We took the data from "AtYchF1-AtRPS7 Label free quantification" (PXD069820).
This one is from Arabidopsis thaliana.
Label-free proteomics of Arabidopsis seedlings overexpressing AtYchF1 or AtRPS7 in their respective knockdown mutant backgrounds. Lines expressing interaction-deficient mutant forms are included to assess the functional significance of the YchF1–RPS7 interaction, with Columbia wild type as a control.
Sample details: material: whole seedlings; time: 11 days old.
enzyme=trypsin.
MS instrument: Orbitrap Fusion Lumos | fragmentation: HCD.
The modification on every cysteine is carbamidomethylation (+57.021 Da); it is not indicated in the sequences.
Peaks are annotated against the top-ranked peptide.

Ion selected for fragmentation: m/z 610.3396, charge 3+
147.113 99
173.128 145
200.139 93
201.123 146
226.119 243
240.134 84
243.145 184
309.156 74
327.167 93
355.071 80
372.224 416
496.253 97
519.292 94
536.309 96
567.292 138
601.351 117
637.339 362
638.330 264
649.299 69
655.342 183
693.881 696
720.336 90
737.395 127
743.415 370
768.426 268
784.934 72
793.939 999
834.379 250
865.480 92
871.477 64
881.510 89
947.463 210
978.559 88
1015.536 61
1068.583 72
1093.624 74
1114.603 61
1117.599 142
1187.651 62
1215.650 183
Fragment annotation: 147.113 y1; 200.139 y2-H2O; 201.123 y2-NH3; 226.119 b2-NH3; 243.145 b2; 327.167 b3-NH3; 372.224 y4; 519.292 y5; 536.309 y9²⁺; 637.339 y11²⁺; 693.881 y12²⁺; 743.415 y13²⁺; 784.934 y14-H2O²⁺; 793.939 y14²⁺
Sequences that fit:
1) AK[+43.0058]TVISDRPLWFPGAK (0.70)
2) [+43.0058]-AKTVISDRPLWFPGAK (0.20)
Too few site-determining ions to place the modification firmly.
Neutral mass: 1827.997 Da